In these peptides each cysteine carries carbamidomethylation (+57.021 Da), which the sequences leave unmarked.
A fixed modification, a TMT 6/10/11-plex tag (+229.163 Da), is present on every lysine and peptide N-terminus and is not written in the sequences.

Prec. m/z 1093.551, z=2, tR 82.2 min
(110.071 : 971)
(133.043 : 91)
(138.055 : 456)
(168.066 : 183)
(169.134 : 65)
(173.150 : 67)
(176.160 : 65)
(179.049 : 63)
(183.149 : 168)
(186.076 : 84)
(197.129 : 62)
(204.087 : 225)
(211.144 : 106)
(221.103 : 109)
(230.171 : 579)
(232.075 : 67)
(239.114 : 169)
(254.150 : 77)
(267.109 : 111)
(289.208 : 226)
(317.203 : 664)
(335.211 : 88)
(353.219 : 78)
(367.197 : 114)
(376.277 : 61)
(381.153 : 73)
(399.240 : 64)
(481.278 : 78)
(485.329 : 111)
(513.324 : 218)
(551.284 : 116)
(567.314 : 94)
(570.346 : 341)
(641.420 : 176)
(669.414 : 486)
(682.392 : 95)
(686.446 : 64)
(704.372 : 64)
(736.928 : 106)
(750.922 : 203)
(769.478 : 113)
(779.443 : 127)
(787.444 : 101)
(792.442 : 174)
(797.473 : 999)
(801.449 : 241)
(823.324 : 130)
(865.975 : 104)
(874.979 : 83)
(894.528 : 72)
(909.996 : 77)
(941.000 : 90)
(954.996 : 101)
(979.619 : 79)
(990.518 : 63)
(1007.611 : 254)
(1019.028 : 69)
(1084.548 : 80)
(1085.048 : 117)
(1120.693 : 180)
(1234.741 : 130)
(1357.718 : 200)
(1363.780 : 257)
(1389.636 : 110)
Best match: SPVGVQPILNEHTFCAGM 0.99
Calculated mass: 2185.0863 Da; Matched intensity: 78%; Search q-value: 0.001; Observed mass: 2185.087 Da
Annotated peaks:
(110.071 : 971) = H immonium
(133.043 : 91) = C(cam) immonium
(138.055 : 456) = ?
(168.066 : 183) = ?
(169.134 : 65) = internal-PV-CO
(173.150 : 67) = ?
(176.160 : 65) = ?
(179.049 : 63) = ?
(183.149 : 168) = internal-PI-CO
(186.076 : 84) = ?
(197.129 : 62) = internal-PV
(204.087 : 225) = ?
(211.144 : 106) = internal-PI
(221.103 : 109) = internal-HT-H2O
(230.171 : 579) = tag ion
(232.075 : 67) = internal-CA
(239.114 : 169) = internal-HT
(254.150 : 77) = internal-PVG
(267.109 : 111) = internal-EH
(289.208 : 226) = a(1)
(317.203 : 664) = b(1)
(335.211 : 88) = ?
(353.219 : 78) = internal-PVGV
(367.197 : 114) = ?
(376.277 : 61) = ?
(381.153 : 73) = internal-NEH
(399.240 : 64) = ?
(481.278 : 78) = internal-PVGVQ
(485.329 : 111) = a(3)
(513.324 : 218) = b(3)
(551.284 : 116) = ?
(567.314 : 94) = internal-PILNE
(570.346 : 341) = b(4)
(641.420 : 176) = a(5)
(669.414 : 486) = b(5)
(682.392 : 95) = ?
(686.446 : 64) = ?
(704.372 : 64) = internal-PILNEH
(736.928 : 106) = ?
(750.922 : 203) = b(12)²⁺
(769.478 : 113) = a(6)
(779.443 : 127) = ?
(787.444 : 101) = ?
(792.442 : 174) = b(13)-H2O²⁺
(797.473 : 999) = b(6)
(801.449 : 241) = b(13)²⁺
(823.324 : 130) = y(7)
(865.975 : 104) = b(14)-H2O²⁺
(874.979 : 83) = b(14)²⁺
(894.528 : 72) = b(7)
(909.996 : 77) = ?
(941.000 : 90) = ?
(954.996 : 101) = b(15)²⁺
(979.619 : 79) = a(8)
(990.518 : 63) = b(16)²⁺
(1007.611 : 254) = b(8)
(1019.028 : 69) = b(17)²⁺
(1084.548 : 80) = precursor-H2O²⁺
(1085.048 : 117) = precursor-NH3²⁺
(1120.693 : 180) = b(9)
(1234.741 : 130) = b(10)
(1357.718 : 200) = ?
(1363.780 : 257) = b(11)
(1389.636 : 110) = y(12)

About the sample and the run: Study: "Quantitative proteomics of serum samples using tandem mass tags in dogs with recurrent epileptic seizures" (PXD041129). Organism: Canis lupus. Digestion was done with trypsin. Measurements were performed with Q Exactive as the instrument.